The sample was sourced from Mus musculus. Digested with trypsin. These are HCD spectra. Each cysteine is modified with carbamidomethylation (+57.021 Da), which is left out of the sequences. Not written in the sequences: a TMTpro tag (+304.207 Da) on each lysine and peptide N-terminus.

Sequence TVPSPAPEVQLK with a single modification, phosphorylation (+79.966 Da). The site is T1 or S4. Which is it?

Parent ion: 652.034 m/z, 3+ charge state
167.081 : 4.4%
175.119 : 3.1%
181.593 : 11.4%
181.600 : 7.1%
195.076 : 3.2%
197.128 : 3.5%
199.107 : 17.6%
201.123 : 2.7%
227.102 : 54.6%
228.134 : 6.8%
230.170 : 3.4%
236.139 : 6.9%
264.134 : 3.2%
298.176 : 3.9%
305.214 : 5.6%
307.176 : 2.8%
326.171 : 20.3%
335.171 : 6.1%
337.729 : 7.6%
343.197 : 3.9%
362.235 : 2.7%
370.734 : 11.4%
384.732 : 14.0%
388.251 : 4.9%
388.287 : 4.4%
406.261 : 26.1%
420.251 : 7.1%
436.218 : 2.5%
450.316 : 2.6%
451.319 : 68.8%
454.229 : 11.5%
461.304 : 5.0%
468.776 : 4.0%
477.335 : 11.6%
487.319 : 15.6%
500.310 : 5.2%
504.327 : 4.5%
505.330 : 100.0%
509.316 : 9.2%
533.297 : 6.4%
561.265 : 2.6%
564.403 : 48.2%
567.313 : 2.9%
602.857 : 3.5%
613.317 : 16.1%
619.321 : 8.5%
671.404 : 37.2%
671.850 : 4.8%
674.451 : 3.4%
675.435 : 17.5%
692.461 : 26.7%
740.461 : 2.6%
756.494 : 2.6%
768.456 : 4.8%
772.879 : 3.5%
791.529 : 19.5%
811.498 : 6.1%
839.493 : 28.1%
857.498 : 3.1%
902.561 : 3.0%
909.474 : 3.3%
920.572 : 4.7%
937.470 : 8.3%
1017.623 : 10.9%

The modified site is S4, giving TVPS(+79.97)PAPEVQLK. The modification must be on S4, not on T1, to fit b1 at 406.261 and b2 at 505.330.

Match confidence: 99%
Identified fragments:
mz,ion
197.128,int(VP)
199.107,int(PE-CO)
227.102,int(PE)
228.134,int(VQ)
305.214,cleaved tag
326.171,int(PEV)
406.261,b1
451.319,y1
454.229,int(PEVQ)
477.335,a2
487.319,b2-H2O
500.310,y6-H2O^2
505.330,b2
509.316,y6^2
564.403,y2
567.313,int(PEVQL)
671.404,b4-H3PO4
674.451,y3-H2O
675.435,y3-NH3
692.461,y3
768.456,b5-H3PO4
791.529,y4
839.493,b6-H3PO4
902.561,y5-H2O
909.474,a6
920.572,y5
937.470,b6
1017.623,y6